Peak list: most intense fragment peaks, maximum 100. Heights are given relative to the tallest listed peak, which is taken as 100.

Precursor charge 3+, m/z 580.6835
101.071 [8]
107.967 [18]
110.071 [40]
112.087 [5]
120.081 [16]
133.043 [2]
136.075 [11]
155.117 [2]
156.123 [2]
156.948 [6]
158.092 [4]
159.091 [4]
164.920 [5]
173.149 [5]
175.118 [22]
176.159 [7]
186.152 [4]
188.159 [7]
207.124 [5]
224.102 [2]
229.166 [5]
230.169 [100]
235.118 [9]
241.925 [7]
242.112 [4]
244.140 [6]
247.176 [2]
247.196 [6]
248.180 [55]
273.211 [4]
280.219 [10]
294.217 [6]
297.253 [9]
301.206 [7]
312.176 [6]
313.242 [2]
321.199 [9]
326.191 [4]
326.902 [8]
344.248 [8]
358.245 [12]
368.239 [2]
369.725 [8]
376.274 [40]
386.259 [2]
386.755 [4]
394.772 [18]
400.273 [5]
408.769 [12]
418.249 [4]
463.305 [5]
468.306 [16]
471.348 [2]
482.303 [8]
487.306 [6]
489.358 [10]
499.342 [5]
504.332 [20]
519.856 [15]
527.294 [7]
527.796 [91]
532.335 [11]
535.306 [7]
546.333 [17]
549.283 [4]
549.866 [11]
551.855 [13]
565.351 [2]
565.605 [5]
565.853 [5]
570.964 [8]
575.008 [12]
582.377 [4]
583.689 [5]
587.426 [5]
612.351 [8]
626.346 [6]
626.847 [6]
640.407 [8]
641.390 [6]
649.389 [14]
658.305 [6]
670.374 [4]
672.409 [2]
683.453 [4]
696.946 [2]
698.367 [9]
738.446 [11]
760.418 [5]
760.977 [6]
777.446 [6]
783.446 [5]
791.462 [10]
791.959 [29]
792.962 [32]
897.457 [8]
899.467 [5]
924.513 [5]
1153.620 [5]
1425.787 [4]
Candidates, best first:
1. [TMT6plex]-K[TMT6plex]QTFQC[Carbamidomethyl]LK[TMT6plex] (firm)
Mods: a TMT 6/10/11-plex tag on the N-terminus, a TMT 6/10/11-plex tag on K1, carbamidomethylation on C6 and a TMT 6/10/11-plex tag on K8
Monoisotopic mass: 1739.0372 Da
Mass error: -4.9 ppm
Matched intensity: 28%
Cleavages seen: 7 of 7
Protein match: Leucine--tRNA ligase, cytoplasmic (Lars1, Q8BMJ2)
Precursor neutral mass: 1739.029 Da
Order not fixed by the main ion series: none
Matched peaks: immonium Q = 101.071, immonium F = 120.081, immonium C(cam) = 133.043, tag ion = 230.169, b1++ = 294.217, b2++ = 358.245, y1 = 376.274, b3++ = 408.769, y2-H2O = 471.348, b4++ = 482.303, y2 = 489.358, b5++ = 546.333, prec-NH3+++ = 575.008, b1 = 587.426, b6++ = 626.346, b6++ isotope = 626.847, y3 = 649.389, y4-NH3 = 760.418, y4 = 777.446, y5 = 924.513, y7 = 1153.620

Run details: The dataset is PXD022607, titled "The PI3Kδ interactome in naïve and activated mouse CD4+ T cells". The specimen is from Mus musculus. Recorded for this sample: material: CD4+ T cell blasts; extract: streptavidin affinity purification; mixed: p110δ-AviTag vs control pull-down, unstimulated vs TCR-stimulated. For digestion, trypsin was used. Instrument: Q Exactive Plus; fragmentation: HCD.